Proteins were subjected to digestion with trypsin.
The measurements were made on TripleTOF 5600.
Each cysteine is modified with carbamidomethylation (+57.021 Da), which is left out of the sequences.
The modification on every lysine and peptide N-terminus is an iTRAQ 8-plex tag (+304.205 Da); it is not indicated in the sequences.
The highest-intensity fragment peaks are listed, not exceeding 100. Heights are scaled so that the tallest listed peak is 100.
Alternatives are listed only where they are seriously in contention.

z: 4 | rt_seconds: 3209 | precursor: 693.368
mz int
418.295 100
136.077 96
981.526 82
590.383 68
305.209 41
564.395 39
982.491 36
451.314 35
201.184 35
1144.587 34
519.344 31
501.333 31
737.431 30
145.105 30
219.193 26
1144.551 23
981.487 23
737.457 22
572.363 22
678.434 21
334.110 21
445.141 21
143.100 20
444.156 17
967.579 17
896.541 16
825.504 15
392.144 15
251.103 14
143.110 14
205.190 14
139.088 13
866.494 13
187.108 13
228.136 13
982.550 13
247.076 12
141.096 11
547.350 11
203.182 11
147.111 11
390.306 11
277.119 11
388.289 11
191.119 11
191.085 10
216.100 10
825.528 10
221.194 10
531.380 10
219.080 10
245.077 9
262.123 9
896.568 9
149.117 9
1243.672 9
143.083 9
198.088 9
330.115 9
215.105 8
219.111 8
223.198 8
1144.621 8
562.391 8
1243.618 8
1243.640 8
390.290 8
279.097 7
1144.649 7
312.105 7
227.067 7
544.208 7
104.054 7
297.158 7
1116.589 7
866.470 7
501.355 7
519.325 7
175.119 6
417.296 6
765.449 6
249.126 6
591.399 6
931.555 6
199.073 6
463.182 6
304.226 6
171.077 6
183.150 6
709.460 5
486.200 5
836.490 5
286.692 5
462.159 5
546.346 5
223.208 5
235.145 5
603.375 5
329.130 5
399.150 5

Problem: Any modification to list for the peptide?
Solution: No, none.

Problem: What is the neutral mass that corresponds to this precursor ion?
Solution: 2769.443 Da. Working: subtract the proton mass 1.00728 from the m/z, then multiply by 4.

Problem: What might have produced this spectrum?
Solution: ITAFEDYVQSMDVAAFNKI
Certainty: 0.99

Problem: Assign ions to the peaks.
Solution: 564.395 (y2+), 678.434 (y3+), 825.504 (y4+), 896.541 (y5+), 967.579 (y6+), 418.295 (b1+), 519.344 (b2+), 590.383 (b3+), 737.457 (b4+), 866.494 (b5+), 981.526 (b6+), 1144.587 (b7+), 1243.640 (b8+), 501.333 (b2-H2O+), 572.363 (b3-H2O+), 390.306 (a1+), 562.391 (a3+), 1116.589 (a7+), 191.085 (internal-SM-CO), 191.119 (internal-AF-CO), 219.080 (internal-SM), 219.111 (internal-AF), 227.067 (internal-ED-H2O), 245.077 (internal-ED), 251.103 (internal-DY-CO), 277.119 (internal-FE), 279.097 (internal-DY), 392.144 (internal-FED), 463.182 (internal-AFED), 547.350 (internal-NK), 765.449 (internal-AFNK), 104.054 (immonium M), 136.077 (immonium Y), 305.209 (whole tag)

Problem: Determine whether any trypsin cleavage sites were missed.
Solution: 1 skipped, after K18.

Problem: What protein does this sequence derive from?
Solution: Elongation factor 1-beta (EEF1B2, A0ABI7ZC41), residues 207 to 225.

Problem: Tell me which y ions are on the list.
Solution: y2, y3, y4, y5 and y6.

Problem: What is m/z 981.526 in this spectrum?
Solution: The annotation at m/z 981.526 is b6+, which stands for the first 6 residues (ITAFED), charge 1+.